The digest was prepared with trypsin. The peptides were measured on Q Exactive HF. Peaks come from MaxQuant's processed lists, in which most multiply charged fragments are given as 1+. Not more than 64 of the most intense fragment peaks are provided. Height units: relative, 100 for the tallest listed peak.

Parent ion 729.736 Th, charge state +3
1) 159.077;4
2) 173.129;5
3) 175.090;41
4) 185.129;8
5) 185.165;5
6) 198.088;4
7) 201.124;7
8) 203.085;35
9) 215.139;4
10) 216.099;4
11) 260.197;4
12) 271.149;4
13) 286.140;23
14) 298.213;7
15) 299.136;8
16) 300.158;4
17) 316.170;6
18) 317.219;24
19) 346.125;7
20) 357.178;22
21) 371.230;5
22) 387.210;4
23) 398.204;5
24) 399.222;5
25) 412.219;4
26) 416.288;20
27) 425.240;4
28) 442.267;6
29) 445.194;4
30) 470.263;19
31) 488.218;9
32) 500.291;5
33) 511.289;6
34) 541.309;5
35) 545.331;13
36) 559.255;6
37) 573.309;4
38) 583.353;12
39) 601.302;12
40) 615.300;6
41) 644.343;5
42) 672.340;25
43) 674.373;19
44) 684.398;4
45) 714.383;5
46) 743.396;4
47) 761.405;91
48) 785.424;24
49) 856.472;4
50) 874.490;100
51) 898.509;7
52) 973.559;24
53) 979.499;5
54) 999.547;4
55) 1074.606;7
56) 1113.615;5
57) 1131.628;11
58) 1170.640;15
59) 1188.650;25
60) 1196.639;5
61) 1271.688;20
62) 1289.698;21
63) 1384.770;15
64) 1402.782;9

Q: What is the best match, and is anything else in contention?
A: AMLGDIAILTGGTVISEEVGLK - 99%

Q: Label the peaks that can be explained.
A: 874.490 [y(8)], 761.405 [y(7)], 175.090 [a(2)], 203.085 [b(2)], 1188.650 [y(12)], 672.340 [b(7)], 317.219 [y(3)], 785.424 [b(8)], 973.559 [y(9)], 286.140 [int(LGD)], 357.178 [int(GDIA)], 1289.698 [y(13)], 416.288 [y(4)], 1271.688 [y(13)-H2O], 674.373 [y(6)], 1384.770 [y(14)-H2O], 1170.640 [y(12)-H2O], 545.331 [y(5)], 601.302 [b(6)], 1131.628 [y(11)], 488.218 [b(5)], 1402.782 [y(14)], 185.129 [int(IA)], 898.509 [b(9)], 346.125 [int(SEE)], 201.124 [int(TV)], 298.213 [int(IAI)], 1074.606 [y(10)], 316.170 [b(3)], 1196.639 [b(13)-H2O], 173.129 [int(TV-CO)], 371.230 [int(GTVI)], 399.222 [int(LGDI)], 644.343 [a(7)], 216.099 [int(TGG)], 300.158 [int(DIA)], 999.547 [b(10)], 159.077 [int(TG)], 198.088 [int(TGG-H2O)], 260.197 [y(2)], 573.309 [a(6)], 856.472 [y(8)-H2O], 445.194 [int(SEEV)], 743.396 [y(7)-H2O], 215.139 [int(LT)]